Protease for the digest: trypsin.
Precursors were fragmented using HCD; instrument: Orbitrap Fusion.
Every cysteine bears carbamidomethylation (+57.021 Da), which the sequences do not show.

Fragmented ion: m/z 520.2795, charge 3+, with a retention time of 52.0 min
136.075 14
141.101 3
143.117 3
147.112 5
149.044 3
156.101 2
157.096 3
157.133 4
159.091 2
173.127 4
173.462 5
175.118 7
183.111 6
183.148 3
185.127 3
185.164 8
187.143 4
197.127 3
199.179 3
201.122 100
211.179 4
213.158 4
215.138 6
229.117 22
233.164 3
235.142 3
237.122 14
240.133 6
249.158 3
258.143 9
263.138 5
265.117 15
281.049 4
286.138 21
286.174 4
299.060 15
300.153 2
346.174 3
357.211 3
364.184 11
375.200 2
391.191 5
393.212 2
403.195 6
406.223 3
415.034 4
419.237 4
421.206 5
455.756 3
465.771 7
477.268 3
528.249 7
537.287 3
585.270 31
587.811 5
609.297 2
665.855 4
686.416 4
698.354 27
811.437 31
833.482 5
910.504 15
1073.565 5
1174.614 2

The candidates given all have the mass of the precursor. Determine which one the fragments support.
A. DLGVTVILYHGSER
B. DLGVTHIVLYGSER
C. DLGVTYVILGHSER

Final answer: C, DLGVTYVILGHSER. b and y ions matched to peaks: 10 for A, 9 for B and 16 for C.

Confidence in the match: 99%
Assigned peaks: 175.118 [y1], 391.191 [y3], 528.249 [y4], 585.270 [y5], 698.354 [y6], 811.437 [y7], 406.223 [y7(2+)], 910.504 [y8], 455.756 [y8(2+)], 1073.565 [y9], 537.287 [y9(2+)], 1174.614 [y10], 587.811 [y10(2+)], 665.855 [y12(2+)], 229.117 [b2], 286.138 [b3], 201.122 [a2], 258.143 [a3], 157.096 [GV internal], 185.164 [VI-CO internal], 213.158 [VI internal], 235.142 [YV-CO internal], 237.122 [TY-CO internal], 263.138 [YV internal], 265.117 [TY internal], 346.174 [VTY-H2O internal], 364.184 [VTY internal], 421.206 [GVTY internal], 477.268 [TYVI internal], 136.075 [Y immonium]